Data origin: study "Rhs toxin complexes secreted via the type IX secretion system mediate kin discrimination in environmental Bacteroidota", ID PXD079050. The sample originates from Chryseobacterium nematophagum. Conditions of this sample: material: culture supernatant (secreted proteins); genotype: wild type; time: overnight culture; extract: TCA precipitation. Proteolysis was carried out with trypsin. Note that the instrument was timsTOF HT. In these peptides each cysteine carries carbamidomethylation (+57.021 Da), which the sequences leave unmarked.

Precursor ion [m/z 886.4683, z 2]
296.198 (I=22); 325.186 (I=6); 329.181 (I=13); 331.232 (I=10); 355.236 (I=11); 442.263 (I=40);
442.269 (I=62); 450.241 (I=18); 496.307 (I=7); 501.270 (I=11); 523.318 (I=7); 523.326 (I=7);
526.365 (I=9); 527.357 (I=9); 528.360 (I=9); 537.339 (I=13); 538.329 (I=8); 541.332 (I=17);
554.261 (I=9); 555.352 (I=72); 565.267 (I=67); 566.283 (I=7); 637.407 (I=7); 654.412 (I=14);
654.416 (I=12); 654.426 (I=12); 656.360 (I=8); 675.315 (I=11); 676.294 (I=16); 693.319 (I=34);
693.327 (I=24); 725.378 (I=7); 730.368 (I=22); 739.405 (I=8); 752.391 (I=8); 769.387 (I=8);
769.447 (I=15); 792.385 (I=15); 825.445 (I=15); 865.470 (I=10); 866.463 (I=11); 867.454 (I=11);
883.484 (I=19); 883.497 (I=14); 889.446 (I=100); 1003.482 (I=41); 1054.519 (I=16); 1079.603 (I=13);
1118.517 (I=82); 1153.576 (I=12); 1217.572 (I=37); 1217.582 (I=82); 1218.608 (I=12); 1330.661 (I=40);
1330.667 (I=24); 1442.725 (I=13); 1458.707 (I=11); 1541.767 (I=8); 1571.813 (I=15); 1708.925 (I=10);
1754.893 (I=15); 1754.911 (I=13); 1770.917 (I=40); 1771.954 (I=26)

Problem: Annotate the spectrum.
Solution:
  450.241 y4
  565.267 y5 +N(deam)
  693.327 y6 +Q
  792.385 y7 +V
  889.446 y8 +P
  1003.482 y9 +N
  1118.517 y10 +D
  1217.582 y11 +V
  1330.667 y12 +I
  1458.707 y13 +Q
  1571.813 y14 +L
  442.269 b4
  555.352 b5 +I
  654.416 b6 +V
  769.447 b7 +D
  883.484 b8 +N
  1079.603 b10 +PV
  501.270 y5-64
  676.294 y6-17
  825.445 y8-64
  1054.519 y10-64
  296.198 b3-18
  537.339 b5-18
  538.329 b5-17
  865.470 b8-18
  866.463 b8-17
  527.357 a5
  325.186 internal PVQ
  329.181 internal SLQ
  355.236 internal LQI

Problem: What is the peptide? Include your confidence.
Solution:
1. LSLQIVDNPVQN(deam)GM(ox)VK (0.98)